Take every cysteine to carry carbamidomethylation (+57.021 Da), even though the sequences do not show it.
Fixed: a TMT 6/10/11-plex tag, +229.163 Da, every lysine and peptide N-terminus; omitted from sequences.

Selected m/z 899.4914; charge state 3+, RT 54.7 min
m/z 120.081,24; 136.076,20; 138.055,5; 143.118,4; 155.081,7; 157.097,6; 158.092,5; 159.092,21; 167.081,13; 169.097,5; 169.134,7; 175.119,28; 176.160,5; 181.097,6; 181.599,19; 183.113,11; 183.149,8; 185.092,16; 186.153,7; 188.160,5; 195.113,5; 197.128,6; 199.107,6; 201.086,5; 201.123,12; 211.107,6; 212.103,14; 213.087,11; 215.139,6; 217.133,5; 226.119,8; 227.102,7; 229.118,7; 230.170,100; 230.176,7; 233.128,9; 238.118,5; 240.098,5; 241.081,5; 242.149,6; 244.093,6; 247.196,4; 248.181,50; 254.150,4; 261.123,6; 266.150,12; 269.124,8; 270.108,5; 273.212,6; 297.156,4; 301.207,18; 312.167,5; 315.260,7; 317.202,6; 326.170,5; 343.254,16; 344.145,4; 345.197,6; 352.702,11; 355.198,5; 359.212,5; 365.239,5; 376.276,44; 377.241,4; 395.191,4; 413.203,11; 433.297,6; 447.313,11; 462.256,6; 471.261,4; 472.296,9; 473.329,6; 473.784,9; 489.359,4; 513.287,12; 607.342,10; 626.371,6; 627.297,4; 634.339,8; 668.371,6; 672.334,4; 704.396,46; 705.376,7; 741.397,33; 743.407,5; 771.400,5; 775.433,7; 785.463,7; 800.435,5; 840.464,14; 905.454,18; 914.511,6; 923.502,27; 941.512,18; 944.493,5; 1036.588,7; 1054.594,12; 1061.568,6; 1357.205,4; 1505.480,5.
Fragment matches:
mz,ion
376.276,y1 +K
447.313,y2 +A
607.342,y3 +C
704.396,y4 +P
352.702,y4++
775.433,y5 +A
301.207,b1 +A
513.287,b3 +PD
626.371,b4 +L
741.397,b5 +D
840.464,b6 +V
941.512,b7 +T
1054.594,b8 +L
923.502,b7-H2O
1036.588,b8-H2O
273.212,a1
297.156,int QAP
326.170,int PDL
344.145,int DLD
413.203,int PSVE
627.297,int PSVEVD
230.170,cleaved tag
Peptide: APDLDVTLPSVEVDIQAPCAK
Confidence: 99%
Molecular formula: C113[13C]8H200N26[15N]2O38S; Theoretical neutral mass: 2695.4508 Da; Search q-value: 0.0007; From protein: AHNAK nucleoprotein 2 (Ahnak2, A0A8I6AAE1)

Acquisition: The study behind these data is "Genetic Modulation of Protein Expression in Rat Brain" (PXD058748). Sample source (organism): Rattus norvegicus. Enzyme: trypsin. The fragmentation method was HCD, and the measurements were made on Orbitrap Fusion.